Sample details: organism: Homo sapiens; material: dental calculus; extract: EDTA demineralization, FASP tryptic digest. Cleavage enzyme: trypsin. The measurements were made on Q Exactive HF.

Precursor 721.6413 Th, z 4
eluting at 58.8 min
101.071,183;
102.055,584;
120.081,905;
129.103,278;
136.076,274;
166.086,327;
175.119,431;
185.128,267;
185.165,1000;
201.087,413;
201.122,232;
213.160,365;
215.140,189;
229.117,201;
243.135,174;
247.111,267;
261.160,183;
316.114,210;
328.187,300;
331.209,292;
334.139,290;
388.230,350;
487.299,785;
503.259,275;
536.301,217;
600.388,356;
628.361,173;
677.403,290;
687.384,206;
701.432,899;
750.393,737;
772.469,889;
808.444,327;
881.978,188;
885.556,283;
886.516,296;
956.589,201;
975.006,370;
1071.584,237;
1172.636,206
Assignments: {"101.071": "Q immonium", "102.055": "E immonium", "175.119": "y1+", "247.111": "b2+", "316.114": "internal AED", "388.230": "y3+", "487.299": "y4+", "600.388": "y5+", "628.361": "b12++", "701.432": "y6+", "750.393": "b14++", "772.469": "y7+", "885.556": "y8+", "956.589": "y9+"}
Best match: VM[Oxidation]QSGKP[Oxidation]LVIVAEDVEAEALATLVVNR - 30%; anything else - 70%
Observed mass: 2882.536 Da